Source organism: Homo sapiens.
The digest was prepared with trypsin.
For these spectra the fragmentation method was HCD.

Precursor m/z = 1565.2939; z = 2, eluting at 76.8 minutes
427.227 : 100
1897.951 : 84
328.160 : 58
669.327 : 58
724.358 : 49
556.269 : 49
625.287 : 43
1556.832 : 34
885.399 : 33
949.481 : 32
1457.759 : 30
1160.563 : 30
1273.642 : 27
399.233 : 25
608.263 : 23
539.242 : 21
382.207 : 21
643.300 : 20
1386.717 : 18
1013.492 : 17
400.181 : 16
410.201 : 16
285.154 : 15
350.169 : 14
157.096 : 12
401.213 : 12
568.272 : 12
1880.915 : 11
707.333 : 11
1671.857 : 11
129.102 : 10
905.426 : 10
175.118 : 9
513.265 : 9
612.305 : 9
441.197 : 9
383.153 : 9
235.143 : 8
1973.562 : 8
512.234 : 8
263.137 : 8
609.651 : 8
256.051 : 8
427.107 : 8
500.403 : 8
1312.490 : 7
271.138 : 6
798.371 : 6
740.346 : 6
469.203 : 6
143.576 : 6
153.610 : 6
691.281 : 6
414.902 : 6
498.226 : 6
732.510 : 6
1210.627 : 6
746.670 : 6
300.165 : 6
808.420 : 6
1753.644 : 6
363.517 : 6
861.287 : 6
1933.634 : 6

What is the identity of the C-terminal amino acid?
That is arginine (R).

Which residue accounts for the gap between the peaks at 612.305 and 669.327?
Delta = 57.022; match: glycine (G) (residue mass 57.021).

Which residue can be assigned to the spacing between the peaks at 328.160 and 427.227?
The gap amounts to 99.067; the matching residue is valine (V) at residue mass 99.068.

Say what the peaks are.
y1 +R 175.118, y3 +PE 401.213, y5 +PN 612.305, y6 +G 669.327, y7 +E 798.371, y8 +S 885.399, y9 +K 1013.492, y10 +F 1160.563, y11 +L 1273.642, y12 +L 1386.717, y13 +A 1457.759, y14 +V 1556.832, y15 +D 1671.857, y17 +PE 1897.951, y17^2+ 949.481, b1 +(+43.01)-L 157.096, b3 +GN 328.160, b4 +V 427.227, b5 +E 556.269, b6 +S 643.300, b8 +VY 905.426, y4-NH3 498.226, y17-NH3 1880.915, b4-NH3 410.201, b5-NH3 539.242, b6-H2O 625.287, b7-H2O 724.358, a1 129.102, a3 300.165, a4 399.233, int VY-CO 235.143, int VY 263.137, int GNV 271.138, int SVY 350.169, int GNVE 400.181, int PEDV 441.197, int PEDVA 512.234

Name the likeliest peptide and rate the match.
(+43.01)-LGNVESVYVIDPEDVALLFKSEGPNPER
Reliability: confident

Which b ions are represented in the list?
b1, b3, b4, b5, b6 and b8.

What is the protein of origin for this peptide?
Cholesterol side-chain cleavage enzyme, mitochondrial (CYP11A1, P05108), residues 93 to 120.